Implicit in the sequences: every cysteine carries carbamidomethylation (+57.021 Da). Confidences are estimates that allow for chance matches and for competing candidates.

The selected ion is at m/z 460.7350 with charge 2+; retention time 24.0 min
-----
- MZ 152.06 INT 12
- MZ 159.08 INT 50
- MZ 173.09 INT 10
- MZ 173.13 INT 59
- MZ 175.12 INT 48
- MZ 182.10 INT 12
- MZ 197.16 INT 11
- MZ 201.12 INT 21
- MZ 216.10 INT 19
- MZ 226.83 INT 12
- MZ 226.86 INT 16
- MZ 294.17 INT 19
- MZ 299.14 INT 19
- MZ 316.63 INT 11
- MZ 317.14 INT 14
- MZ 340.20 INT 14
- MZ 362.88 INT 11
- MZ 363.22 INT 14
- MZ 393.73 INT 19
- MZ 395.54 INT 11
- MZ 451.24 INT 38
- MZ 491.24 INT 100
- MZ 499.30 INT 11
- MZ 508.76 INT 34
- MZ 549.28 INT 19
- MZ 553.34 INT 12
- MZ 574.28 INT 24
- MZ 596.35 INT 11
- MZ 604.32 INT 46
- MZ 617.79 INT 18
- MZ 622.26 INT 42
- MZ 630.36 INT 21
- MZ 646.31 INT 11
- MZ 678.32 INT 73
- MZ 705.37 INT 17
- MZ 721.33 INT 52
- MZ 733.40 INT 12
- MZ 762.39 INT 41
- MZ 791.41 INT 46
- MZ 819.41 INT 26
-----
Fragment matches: 175.12 = y1 +R, 491.24 = y4 +GMQ, 604.32 = y5 +I, 705.37 = y6 +T, 762.39 = y7 +G, 819.41 = y8 +G, 159.08 = b2 +TG, 216.10 = b3 +G, 317.14 = b4 +T, 299.14 = b4-H2O
Match: TGGTIGMQR
How sure: secure
Modifications: none; Molecular formula: C36H65N13O13S; Calculated monoisotopic mass: 919.4546 Da; Precursor error: +1.0 ppm; Explained intensity: 36%; Cleavages seen: 6 of 8; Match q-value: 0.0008; Source protein: L-asparaginase 1 (ansA, P0A963); Residues: 11-19; Cleavage: one end was not made by the enzyme; Order not fixed by the main ion series: G6-Q8

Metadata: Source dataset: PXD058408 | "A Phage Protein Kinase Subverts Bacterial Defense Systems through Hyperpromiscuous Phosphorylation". Sample organism: Escherichia coli. Cells were lysed in guanidinium buffer, proteins precipitated on filter plates and digested with trypsin, and phosphopeptides enriched with Fe-NTA beads. Conditions of this sample: material: cells. Cleaved with trypsin. Fragmentation was carried out by HCD.